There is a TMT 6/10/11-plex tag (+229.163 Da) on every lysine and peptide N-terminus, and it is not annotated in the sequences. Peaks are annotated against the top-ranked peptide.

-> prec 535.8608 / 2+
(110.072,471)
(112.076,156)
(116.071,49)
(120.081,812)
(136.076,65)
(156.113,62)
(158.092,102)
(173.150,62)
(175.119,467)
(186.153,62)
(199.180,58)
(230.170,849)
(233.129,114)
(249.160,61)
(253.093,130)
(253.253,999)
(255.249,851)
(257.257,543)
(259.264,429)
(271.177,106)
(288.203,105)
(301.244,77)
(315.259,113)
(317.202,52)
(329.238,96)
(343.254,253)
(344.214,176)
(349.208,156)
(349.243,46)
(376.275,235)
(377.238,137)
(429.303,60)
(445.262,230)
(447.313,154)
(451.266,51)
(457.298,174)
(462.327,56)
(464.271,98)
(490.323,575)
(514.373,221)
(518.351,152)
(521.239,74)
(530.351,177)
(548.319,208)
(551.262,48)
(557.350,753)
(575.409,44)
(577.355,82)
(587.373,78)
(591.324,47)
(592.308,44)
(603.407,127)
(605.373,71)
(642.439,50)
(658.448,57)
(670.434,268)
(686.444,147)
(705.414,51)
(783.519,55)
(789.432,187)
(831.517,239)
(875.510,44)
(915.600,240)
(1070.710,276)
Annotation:
175.119  y1 +R
288.203  y2 +L
514.373  y4 +II
329.238  b1 +V
557.350  b3 +LD
670.434  b4 +I
783.519  b5 +I
158.092  y1-NH3
271.177  y2-NH3
301.244  a1
642.439  a4
1070.710  p
230.170  whole tag
What it could be:
#1 VLDIILR, probability 0.30
#2 VLDILLR, probability 0.30
#3 VLDLLIR, probability 0.30
These differ only by I and L, which have the same mass.

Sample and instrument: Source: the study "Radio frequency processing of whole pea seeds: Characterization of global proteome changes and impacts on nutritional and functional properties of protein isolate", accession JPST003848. The material is from Lathyrus oleraceus subsp. oleraceus. Recorded for this sample: material: seed protein isolate. The proteins were cleaved with trypsin. MS used: Q Exactive.